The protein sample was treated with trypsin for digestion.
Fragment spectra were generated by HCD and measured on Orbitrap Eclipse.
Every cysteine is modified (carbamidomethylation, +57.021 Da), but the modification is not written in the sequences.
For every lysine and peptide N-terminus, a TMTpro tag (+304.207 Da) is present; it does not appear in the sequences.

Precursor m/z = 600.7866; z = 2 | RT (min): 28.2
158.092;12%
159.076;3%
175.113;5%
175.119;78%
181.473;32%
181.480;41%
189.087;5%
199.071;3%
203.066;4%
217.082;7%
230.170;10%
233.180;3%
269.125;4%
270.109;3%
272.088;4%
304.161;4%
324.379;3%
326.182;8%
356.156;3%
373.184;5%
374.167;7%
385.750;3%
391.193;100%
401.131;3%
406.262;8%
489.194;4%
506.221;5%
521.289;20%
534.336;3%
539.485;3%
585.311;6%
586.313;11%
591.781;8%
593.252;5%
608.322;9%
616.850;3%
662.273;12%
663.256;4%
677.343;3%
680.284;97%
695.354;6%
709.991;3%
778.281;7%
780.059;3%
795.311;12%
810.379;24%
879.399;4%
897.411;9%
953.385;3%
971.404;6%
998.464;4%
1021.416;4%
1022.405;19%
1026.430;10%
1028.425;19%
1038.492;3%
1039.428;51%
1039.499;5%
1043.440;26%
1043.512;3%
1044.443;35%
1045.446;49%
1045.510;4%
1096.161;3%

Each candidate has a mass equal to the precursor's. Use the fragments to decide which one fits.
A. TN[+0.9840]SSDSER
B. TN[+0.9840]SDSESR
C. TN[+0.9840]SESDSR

A.

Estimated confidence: 99%
Assigned peaks: y1 (175.119) | y2 (304.161) | y3 (391.193) | y4 (506.221) | y5 (593.252) | y6 (680.284) | y7 (795.311) | b1 (406.262) | b2 (521.289) | b3 (608.322) | b4 (695.354) | b5 (810.379) | b6 (897.411) | y1-NH3 (158.092) | y3-H2O (373.184) | y3-NH3 (374.167) | y4-NH3 (489.194) | y6-H2O (662.273) | y6-NH3 (663.256) | y7-NH3 (778.281) | b4-H2O (677.343) | b6-H2O (879.399) | p-H2O++ (591.781) | internal SE-CO (189.087) | internal SE-H2O (199.071) | internal N[+0.9840]S (203.066) | internal SE (217.082)